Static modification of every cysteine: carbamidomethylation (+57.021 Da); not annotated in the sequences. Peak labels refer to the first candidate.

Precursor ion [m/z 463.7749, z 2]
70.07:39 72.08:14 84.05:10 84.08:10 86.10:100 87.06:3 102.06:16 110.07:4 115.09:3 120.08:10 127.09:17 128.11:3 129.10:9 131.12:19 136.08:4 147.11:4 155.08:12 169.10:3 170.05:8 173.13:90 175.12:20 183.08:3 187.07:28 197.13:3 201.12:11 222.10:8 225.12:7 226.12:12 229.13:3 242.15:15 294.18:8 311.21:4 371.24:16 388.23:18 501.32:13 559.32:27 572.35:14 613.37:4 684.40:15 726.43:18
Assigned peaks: 175.12 [y1 +R], 388.23 [y3 +VN], 501.32 [y4 +I], 572.35 [y5 +A], 726.43 [y7 +GP], 201.12 [b2 +SI], 173.13 [a2], 127.09 [internal GP-CO], 155.08 [internal GP], 169.10 [internal PA], 226.12 [internal GPA], 70.07 [immonium P], 72.08 [immonium V], 86.10 [immonium L/I], 87.06 [immonium N]
Best match: SIGPAIVNR [very strong]
Precursor error: +0.8 ppm | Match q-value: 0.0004 | Measured neutral mass: 925.535 Da

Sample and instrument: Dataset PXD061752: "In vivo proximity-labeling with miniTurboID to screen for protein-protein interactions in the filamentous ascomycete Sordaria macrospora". The specimen is from Sordaria macrospora. The sample: material: mycelium, biotin affinity-enriched proteins; medium: Biomalt maize medium. The proteins had been digested by trypsin. The peptides were measured on Q Exactive HF. The software merged each recognised isotope cluster into one peak at charge 1.